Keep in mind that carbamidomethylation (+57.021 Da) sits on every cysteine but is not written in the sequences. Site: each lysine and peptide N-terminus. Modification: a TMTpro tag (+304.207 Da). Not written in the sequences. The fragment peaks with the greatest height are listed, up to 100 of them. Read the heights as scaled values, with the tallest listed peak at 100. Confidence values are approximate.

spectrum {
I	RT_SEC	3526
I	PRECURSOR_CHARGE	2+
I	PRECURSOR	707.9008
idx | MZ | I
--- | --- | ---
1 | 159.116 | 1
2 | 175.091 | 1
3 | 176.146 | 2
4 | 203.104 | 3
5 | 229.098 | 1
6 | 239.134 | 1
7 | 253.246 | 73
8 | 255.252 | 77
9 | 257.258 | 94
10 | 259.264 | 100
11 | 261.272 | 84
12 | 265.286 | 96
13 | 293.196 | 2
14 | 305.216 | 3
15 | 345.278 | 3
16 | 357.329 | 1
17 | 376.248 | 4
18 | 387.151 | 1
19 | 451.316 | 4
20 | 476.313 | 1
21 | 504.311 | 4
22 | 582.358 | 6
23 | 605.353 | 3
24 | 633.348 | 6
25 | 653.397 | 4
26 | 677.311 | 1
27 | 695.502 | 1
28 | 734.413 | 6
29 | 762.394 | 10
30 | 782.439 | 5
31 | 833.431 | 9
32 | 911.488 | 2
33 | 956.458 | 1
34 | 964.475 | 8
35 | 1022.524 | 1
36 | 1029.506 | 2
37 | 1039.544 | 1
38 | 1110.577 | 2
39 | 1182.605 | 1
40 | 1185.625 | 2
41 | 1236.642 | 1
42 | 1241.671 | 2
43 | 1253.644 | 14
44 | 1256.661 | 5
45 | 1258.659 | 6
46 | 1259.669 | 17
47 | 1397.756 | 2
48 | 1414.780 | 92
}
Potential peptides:
* AQEEAMK (very likely)
PTMs: only the fixed ones | Formula: C48[13C]14H105N11[15N]4O19S | Theoretical neutral mass: 1413.7783 Da | Mass error: +6.2 ppm | Share of listed intensity explained: 21% | Cleavages seen: 6 of 6 | Protein match: Intercellular adhesion molecule 1 (ICAM1, Q9ERF7) | Species: Cricetulus griseus | Stretches of unproven order: none
What each peak is: 451.316 y1 | 582.358 y2 | 653.397 y3 | 782.439 y4 | 911.488 y5 | 1039.544 y6 | 376.248 b1 | 504.311 b2 | 633.348 b3 | 762.394 b4 | 833.431 b5 | 964.475 b6 | 1022.524 y6-NH3 | 476.313 a2 | 605.353 a3 | 1414.780 prec | 305.216 intact tag

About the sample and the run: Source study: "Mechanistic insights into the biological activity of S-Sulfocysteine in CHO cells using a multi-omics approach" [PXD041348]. The sample analysed here came from Cricetulus griseus. Experimental condition: run type: fraction series; strain: CHO-K1 GS; material: cells; extract: tryptic peptides, high pH reversed-phase fraction; fraction: fraction 1. The digestion used trypsin. Measured on timsTOF Pro.